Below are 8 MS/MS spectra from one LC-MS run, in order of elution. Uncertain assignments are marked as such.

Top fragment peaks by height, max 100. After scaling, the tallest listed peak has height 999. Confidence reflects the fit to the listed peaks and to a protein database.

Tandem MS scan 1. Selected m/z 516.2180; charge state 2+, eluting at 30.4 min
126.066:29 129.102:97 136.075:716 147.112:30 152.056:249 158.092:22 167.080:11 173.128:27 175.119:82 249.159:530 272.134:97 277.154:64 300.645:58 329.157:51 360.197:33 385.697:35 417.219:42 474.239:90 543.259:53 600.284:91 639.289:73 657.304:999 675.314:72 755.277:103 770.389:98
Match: YLGGS[+79.9663]GGAGGR (confidence 99%)
Matched intensity: 84%; Backbone bonds with an ion: 5 of 10
Assigned peaks:
* 136.075 = immonium Y
* 158.092 = y1-NH3
* 175.119 = y1
* 249.159 = a2
* 272.134 = y3-NH3
* 277.154 = b2
* 300.645 = y8-H3PO4 2+
* 329.157 = y9-H3PO4 2+
* 360.197 = y4
* 385.697 = y10-H3PO4 2+
* 417.219 = y5
* 474.239 = y6
* 543.259 = y7-H3PO4
* 600.284 = y8-H3PO4
* 657.304 = y9-H3PO4
* 755.277 = y9
* 770.389 = y10-H3PO4

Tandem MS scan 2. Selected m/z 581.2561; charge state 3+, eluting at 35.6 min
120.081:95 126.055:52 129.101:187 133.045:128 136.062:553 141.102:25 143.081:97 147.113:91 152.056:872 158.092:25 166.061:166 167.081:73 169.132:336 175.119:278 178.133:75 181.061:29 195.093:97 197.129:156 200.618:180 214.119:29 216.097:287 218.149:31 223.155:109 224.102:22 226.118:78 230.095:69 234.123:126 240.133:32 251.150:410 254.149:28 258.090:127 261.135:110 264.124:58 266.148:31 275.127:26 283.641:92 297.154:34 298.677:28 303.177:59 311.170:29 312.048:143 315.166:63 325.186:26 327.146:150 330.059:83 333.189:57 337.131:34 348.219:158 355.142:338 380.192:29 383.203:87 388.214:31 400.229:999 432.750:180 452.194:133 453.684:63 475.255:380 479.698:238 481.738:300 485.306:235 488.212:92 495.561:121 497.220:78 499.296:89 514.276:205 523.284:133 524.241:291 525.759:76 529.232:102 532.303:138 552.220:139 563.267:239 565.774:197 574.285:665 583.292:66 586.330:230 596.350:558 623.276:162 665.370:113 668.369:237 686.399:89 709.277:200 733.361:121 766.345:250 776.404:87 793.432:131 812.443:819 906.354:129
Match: AAPPC[+57.0215]PPC[+57.0215]QS[+79.9663]PVPQR (confidence 99%)
Matched intensity: 30%; Backbone bonds with an ion: 8 of 14
Assigned peaks:
* 143.081 = b2
* 158.092 = y1-NH3
* 175.119 = y1
* 200.618 = y3 2+
* 240.133 = b3
* 266.148 = internal-APP
* 298.677 = y5 2+
* 303.177 = y2
* 325.186 = internal-VPQ
* 333.189 = y6-H3PO4 2+
* 355.142 = internal-PPC[+57.0215]
* 383.203 = y3-NH3
* 400.229 = y3
* 452.194 = internal-PPC[+57.0215]P
* 497.220 = b5
* 499.296 = y4
* 525.759 = y9-H3PO4 2+
* 574.285 = y10-H3PO4 2+
* 596.350 = y5
* 623.276 = y10 2+
* 665.370 = y6-H3PO4
* 709.277 = internal-PPC[+57.0215]PPC[+57.0215]
* 793.432 = y7-H3PO4

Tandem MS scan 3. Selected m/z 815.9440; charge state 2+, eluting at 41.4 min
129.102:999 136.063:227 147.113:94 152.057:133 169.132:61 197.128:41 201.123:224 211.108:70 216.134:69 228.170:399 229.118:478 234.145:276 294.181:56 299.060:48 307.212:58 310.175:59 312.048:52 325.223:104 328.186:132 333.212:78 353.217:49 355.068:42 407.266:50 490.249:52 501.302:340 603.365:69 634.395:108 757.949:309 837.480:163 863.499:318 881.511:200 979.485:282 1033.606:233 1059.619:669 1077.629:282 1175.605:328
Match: EVVKPVPITS[+79.9663]PAVSK (confidence 85%); EVVKPVPIT[+79.9663]SPAVSK (confidence 15%)
Matched intensity: 68%; Backbone bonds with an ion: 8 of 14
Assigned peaks (first sequence):
* 129.102 = y1-H2O
* 147.113 = y1
* 169.132 = internal-PV-CO
* 197.128 = internal-PV
* 201.123 = a2
* 211.108 = b2-H2O
* 216.134 = y2-H2O
* 228.170 = internal-VK
* 229.118 = b2
* 234.145 = y2
* 294.181 = internal-PVP
* 310.175 = b3-H2O
* 325.223 = internal-VKP
* 328.186 = b3
* 333.212 = y3
* 407.266 = internal-PVPI
* 490.249 = y9 2+
* 501.302 = y5
* 603.365 = y12-H3PO4 2+
* 634.395 = b6-H2O
* 881.511 = y9-H3PO4
* 979.485 = y9
* 1077.629 = y11-H3PO4
* 1175.605 = y11

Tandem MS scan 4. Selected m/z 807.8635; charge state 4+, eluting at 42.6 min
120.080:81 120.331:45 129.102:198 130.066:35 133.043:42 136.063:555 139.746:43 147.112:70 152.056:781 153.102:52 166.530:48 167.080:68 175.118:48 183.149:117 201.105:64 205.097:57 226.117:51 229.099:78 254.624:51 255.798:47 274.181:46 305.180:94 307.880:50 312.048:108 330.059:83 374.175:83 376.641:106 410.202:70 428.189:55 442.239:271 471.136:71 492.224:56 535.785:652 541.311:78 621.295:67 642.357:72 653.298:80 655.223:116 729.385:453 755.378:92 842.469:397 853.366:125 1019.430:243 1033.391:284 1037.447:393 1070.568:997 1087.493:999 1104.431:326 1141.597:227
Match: S[+79.9663]PHSPSPIATPPSQSSSC[+57.0215]SDAPMLSTVHSAK (confidence 40%); SPHS[+79.9663]PSPIATPPSQSSSC[+57.0215]SDAPMLSTVHSAK (confidence 35%); SPHSPS[+79.9663]PIATPPSQSSSC[+57.0215]SDAPMLSTVHSAK (confidence 10%)
Assigned peaks (first sequence):
* 129.102 = y1-H2O
* 133.043 = immonium C(cam)
* 147.112 = y1
* 167.080 = b2-H3PO4
* 201.105 = internal-PM-CO
* 229.099 = internal-PM
* 305.180 = y3
* 376.641 = b7-H2O 2+
* 410.202 = internal-PPSQ
* 442.239 = y4
* 471.136 = b4-H2O
* 535.785 = y10 2+
* 541.311 = y5
* 642.357 = y6
* 655.223 = b6-H2O
* 729.385 = y7
* 842.469 = y8
* 1037.447 = b10-H2O
* 1070.568 = y10
* 1087.493 = y21 2+
* 1141.597 = y11

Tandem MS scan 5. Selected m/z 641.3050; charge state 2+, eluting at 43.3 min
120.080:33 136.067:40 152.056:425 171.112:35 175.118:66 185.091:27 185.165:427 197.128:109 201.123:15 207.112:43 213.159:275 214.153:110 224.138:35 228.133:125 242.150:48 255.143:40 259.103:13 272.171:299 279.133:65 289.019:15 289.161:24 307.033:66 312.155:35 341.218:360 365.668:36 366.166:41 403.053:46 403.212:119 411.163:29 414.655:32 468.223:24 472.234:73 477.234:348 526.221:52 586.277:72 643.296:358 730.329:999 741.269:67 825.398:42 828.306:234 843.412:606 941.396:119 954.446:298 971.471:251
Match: IVQISGNS[+79.9663]MPR (confidence 99%)
Matched intensity: 73%; Backbone bonds with an ion: 7 of 10
Assigned peaks:
* 175.118 = y1
* 185.165 = a2
* 201.123 = internal-IS
* 213.159 = b2
* 214.153 = internal-QI-CO
* 228.133 = internal-VQ
* 242.150 = internal-QI
* 255.143 = y2-NH3
* 259.103 = internal-SGN
* 272.171 = y2
* 341.218 = b3
* 365.668 = y7-H3PO4 2+
* 403.212 = y3
* 414.655 = y7 2+
* 472.234 = y4-H3PO4
* 526.221 = y9-H2O 2+
* 586.277 = y5-H3PO4
* 643.296 = y6-H3PO4
* 730.329 = y7-H3PO4
* 741.269 = y6
* 828.306 = y7
* 843.412 = y8-H3PO4
* 941.396 = y8
* 971.471 = y9-H3PO4

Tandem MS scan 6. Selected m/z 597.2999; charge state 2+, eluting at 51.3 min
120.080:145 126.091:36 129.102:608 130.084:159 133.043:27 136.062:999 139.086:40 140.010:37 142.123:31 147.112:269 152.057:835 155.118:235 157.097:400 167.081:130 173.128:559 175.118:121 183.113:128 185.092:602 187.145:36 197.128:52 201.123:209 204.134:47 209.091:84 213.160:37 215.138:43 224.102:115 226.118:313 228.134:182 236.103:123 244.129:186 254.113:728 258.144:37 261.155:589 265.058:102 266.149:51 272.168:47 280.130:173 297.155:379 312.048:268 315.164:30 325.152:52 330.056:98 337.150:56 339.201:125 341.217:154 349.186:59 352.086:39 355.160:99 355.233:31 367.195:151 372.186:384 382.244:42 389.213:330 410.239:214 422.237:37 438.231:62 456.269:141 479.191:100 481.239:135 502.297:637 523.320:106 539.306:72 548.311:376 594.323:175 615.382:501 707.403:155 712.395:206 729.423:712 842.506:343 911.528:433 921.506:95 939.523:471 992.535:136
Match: SPS[+79.9663]LNLLQNK (confidence 95%)
Matched intensity: 56%; Backbone bonds with an ion: 8 of 9
Assigned peaks:
* 129.102 = y1-H2O
* 130.084 = y1-NH3
* 147.112 = y1
* 157.097 = a2
* 167.081 = b2-H2O
* 185.092 = b2
* 228.134 = internal-LN
* 244.129 = y2-NH3
* 254.113 = b3-H3PO4
* 261.155 = y2
* 265.058 = internal-PS[+79.9663]
* 341.217 = internal-LNL
* 352.086 = b3
* 355.233 = internal-LLQ
* 367.195 = b4-H3PO4
* 372.186 = y3-NH3
* 389.213 = y3
* 456.269 = y8-H3PO4 2+
* 481.239 = b5-H3PO4
* 502.297 = y4
* 548.311 = p-H3PO4 2+
* 594.323 = b6-H3PO4
* 615.382 = y5
* 707.403 = b7-H3PO4
* 712.395 = y6-NH3
* 729.423 = y6
* 842.506 = y7
* 911.528 = y8-H3PO4

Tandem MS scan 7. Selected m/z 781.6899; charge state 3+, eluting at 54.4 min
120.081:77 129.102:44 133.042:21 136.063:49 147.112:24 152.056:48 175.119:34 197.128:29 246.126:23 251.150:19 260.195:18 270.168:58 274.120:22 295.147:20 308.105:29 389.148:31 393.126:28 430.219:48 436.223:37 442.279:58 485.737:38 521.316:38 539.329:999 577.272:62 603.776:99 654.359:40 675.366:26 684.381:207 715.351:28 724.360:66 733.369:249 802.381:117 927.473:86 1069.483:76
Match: SPLHSGPGS[+79.9663]PAGGSFC[+57.0215]LDPPGLR (confidence 55%); S[+79.9663]PLHSGPGSPAGGSFC[+57.0215]LDPPGLR (confidence 25%); SPLHS[+79.9663]GPGSPAGGSFC[+57.0215]LDPPGLR (confidence 5%); another sequence or form (confidence 15%)
Assigned peaks (first sequence):
* 120.081 = immonium F
* 133.042 = immonium C(cam)
* 175.119 = y1
* 246.126 = internal-C[+57.0215]L-CO
* 251.150 = internal-LH
* 270.168 = y5 2+
* 274.120 = internal-C[+57.0215]L
* 308.105 = internal-FC[+57.0215]
* 389.148 = internal-C[+57.0215]LD
* 442.279 = y4
* 485.737 = b11-H3PO4 2+
* 539.329 = y5
* 654.359 = y6
* 715.351 = b8-H2O
* 733.369 = b8
* 802.381 = b9-H3PO4
* 927.473 = y8

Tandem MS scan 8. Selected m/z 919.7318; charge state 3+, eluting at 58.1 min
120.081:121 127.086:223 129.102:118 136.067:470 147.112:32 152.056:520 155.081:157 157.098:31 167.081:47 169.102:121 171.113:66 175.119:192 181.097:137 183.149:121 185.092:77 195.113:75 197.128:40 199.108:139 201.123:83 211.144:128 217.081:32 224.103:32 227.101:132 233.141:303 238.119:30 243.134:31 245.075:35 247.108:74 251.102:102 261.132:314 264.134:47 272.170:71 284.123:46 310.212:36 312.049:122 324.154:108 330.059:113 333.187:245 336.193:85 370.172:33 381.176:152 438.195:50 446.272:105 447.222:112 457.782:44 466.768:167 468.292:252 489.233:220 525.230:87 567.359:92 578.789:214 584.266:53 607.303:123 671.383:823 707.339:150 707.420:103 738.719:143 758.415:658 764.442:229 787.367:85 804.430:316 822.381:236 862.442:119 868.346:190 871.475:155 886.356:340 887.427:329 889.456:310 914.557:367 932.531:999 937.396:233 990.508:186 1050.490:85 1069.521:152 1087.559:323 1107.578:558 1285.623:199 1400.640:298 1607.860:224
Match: GPPEGSETMPYIDES[+79.9663]PTMSPQLSAR (confidence 99%)
Matched intensity: 39%; Backbone bonds with an ion: 13 of 24
Assigned peaks:
* 127.086 = a2
* 155.081 = b2
* 175.119 = y1
* 284.123 = internal-PEG
* 324.154 = internal-PPE
* 333.187 = y3
* 336.193 = y6 2+
* 381.176 = b4
* 438.195 = b5
* 446.272 = y4
* 489.233 = internal-PYID
* 525.230 = b6
* 578.789 = y11-H3PO4 2+
* 671.383 = y6
* 758.415 = y7
* 868.346 = b9-H2O
* 886.356 = b9
* 887.427 = y16-H3PO4 2+
* 889.456 = y8
* 990.508 = y9
* 1087.559 = y10
* 1285.623 = y12-H3PO4
* 1400.640 = y13-H3PO4

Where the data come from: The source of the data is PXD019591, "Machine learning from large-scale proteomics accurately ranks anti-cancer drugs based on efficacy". This sample is of Homo sapiens origin. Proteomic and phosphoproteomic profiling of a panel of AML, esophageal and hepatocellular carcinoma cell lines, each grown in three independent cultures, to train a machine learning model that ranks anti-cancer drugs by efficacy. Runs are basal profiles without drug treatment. Conditions of this sample: material: cancer cell line. enzyme=trypsin. Acquisition was done on Q Exactive Plus.